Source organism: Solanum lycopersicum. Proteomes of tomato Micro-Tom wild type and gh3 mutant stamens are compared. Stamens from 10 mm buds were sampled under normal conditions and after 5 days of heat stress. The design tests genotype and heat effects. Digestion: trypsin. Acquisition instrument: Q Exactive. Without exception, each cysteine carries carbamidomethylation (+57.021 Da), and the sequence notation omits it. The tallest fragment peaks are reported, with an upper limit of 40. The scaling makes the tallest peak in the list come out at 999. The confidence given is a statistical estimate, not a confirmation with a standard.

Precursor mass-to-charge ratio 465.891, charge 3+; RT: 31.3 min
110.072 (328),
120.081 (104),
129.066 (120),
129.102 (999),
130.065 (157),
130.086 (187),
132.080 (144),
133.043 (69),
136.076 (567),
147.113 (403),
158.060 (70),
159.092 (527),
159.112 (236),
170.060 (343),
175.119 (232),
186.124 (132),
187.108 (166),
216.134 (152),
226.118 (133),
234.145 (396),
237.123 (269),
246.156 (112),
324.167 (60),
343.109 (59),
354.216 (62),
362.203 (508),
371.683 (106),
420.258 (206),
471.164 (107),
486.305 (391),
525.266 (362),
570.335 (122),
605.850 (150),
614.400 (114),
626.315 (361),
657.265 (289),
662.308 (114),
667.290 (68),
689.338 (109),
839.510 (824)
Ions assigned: 147.113 -> y1, 234.145 -> y2, 362.203 -> y4, 525.266 -> y5, 626.315 -> y6, 187.108 -> b2, 324.167 -> b3, 657.265 -> b6, 129.102 -> y1-H2O, 130.086 -> y1-NH3, 216.134 -> y2-H2O, 159.112 -> a2, 129.066 -> internal GA, 471.164 -> internal HM(ox)EG, 110.072 -> H immonium, 136.076 -> Y immonium
Possible peptides:
#1 SVHM(ox)EGLTYGASK | secure
Modifications: oxidation on M4
Elemental formula: C59H94N16O21S
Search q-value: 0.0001
Protein's organism: Solanum lycopersicum